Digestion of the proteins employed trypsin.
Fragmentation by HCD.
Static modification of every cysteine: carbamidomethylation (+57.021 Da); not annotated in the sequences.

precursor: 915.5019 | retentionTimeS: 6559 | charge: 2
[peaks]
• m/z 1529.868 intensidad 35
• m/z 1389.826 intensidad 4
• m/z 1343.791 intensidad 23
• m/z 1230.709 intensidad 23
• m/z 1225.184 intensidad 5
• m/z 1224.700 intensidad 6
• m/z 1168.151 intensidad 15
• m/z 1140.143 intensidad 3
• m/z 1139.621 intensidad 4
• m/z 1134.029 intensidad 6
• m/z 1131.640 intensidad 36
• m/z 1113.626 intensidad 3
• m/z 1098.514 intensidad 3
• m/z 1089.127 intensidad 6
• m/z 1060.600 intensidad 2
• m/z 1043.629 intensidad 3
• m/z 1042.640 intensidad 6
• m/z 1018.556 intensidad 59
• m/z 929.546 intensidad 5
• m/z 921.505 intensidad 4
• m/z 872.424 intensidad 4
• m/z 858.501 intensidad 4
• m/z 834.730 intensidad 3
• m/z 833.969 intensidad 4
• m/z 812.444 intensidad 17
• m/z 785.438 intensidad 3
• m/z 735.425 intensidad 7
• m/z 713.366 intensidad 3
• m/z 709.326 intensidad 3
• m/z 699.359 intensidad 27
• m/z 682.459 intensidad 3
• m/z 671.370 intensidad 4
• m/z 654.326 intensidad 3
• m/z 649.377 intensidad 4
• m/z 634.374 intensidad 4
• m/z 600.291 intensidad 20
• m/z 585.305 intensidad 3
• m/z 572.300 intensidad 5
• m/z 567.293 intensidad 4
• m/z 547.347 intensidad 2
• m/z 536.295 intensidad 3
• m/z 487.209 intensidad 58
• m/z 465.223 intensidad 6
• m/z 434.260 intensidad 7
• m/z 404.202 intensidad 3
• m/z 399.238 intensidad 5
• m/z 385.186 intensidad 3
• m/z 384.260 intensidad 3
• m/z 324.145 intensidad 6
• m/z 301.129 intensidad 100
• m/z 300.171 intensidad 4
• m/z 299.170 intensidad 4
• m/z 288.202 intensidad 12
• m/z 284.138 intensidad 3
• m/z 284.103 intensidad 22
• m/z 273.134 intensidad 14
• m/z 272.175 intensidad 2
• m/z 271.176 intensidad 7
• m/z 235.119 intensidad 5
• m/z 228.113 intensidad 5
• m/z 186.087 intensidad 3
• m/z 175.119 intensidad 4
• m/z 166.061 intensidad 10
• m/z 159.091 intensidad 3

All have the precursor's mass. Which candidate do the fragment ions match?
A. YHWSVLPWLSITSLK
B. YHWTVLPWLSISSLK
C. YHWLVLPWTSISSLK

Choice C (YHWLVLPWTSISSLK). b and y ions matched to peaks: 5 for A, 8 for B and 16 for C.

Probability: 99%
Peak assignments: 301.129 is b2+; 1018.556 is y9+; 487.209 is b3+; 1131.640 is y10+; 1529.868 is y13+; 699.359 is b5+; 1230.709 is y11+; 1343.791 is y12+; 600.291 is b4+; 812.444 is b6+; 273.134 is a2+; 434.260 is y4+; 735.425 is y7+; 324.145 is int(HW); 399.238 is int(WLV); 572.300 is a4+; 300.171 is int(WL); 671.370 is a5+; 634.374 is y6+; 921.505 is y8+; 833.969 is y14++; 536.295 is int(HWLV); 385.186 is int(PWT); 284.138 is int(PW); 1113.626 is y10-H2O+; 585.305 is int(PWTSI); 159.091 is immonium W; 272.175 is int(WL-CO); 547.347 is y5+